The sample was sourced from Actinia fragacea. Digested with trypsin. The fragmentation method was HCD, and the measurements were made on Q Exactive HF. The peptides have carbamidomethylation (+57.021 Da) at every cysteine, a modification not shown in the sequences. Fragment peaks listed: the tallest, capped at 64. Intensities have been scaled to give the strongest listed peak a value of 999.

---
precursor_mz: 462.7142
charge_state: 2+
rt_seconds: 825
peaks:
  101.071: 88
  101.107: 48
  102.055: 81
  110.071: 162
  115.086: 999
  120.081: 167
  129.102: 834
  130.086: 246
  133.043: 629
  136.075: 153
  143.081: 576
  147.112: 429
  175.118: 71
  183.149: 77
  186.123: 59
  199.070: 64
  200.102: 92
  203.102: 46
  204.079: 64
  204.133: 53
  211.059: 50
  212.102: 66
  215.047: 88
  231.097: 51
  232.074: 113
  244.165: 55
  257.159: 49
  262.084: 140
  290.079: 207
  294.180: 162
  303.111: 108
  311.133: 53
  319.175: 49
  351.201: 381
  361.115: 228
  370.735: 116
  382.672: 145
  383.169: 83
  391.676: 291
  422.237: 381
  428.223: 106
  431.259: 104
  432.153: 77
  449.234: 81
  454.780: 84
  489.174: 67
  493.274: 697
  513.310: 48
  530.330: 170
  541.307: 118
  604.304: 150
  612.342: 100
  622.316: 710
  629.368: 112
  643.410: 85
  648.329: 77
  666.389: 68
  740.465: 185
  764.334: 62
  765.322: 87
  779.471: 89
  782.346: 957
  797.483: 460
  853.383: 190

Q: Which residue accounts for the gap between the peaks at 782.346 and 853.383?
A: The residue matching the gap of 71.037 is alanine (A), residue mass 71.037.

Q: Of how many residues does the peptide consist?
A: The peptide has 9 residues.

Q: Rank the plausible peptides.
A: AACEAAGFK
Chance of being right: 99%
Next best: -

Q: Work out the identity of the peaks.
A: 101.11 (immonium K), 102.06 (immonium E), 115.09 (a2+), 120.08 (immonium F), 129.10 (y1-H2O+), 130.09 (y1-NH3+), 133.04 (immonium C(cam)), 143.08 (b2+), 147.11 (y1+), 200.10 (int(AAG)), 204.08 (int(AC-CO)), 232.07 (int(AC)), 262.08 (int(CE-CO)), 290.08 (int(CE)), 294.18 (y2+), 303.11 (b3+), 351.20 (y3+), 361.12 (int(ACE)), 382.67 (y7-H2O++), 391.68 (y7++), 422.24 (y4+), 432.15 (b4+), 493.27 (y5+), 604.30 (y6-H2O+), 622.32 (y6+), 764.33 (y7-H2O+), 765.32 (y7-NH3+), 782.35 (y7+), 853.38 (y8+)

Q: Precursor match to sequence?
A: We calculate m/z 462.7158, so the error is -3.5 ppm.

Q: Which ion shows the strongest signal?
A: Peak at m/z 115.086, assigned a2+: the first 2 residues (AA), charge 1+, minus CO.